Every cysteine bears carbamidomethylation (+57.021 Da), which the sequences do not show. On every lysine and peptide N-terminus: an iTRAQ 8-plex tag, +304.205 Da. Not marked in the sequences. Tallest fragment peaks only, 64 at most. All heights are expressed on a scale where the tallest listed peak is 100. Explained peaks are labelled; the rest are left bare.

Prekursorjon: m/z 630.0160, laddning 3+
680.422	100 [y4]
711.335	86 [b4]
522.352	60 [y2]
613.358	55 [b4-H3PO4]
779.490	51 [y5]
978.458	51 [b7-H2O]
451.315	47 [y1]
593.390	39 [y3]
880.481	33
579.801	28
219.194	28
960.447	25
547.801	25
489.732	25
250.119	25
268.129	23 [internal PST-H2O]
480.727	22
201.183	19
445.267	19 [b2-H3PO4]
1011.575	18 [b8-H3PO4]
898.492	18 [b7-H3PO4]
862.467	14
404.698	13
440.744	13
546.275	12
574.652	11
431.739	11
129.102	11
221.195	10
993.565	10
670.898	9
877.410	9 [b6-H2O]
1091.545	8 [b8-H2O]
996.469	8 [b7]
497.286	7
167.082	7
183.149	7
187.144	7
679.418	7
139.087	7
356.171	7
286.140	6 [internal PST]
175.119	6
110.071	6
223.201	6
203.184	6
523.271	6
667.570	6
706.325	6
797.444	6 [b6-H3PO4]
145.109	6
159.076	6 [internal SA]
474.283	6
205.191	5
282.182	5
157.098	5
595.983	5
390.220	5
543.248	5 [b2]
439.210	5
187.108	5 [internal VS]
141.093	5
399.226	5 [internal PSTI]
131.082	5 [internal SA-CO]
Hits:
1. S(ph)APAPSTIVSAAK (99%)
Modified residues: phosphorylation on S1
Chemical formula: C66[13C]14H139N20[15N]2O27P
Theoretical neutral mass: 1887.0328 Da
Intensity explained: 57%
Backbone bonds with an ion: 8 of 12
Observed mass: 1887.026 Da

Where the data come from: Sample: Phaeodactylum tricornutum. The sample: material: cells; fraction: fraction 2. Instrument used: LTQ Orbitrap Velos.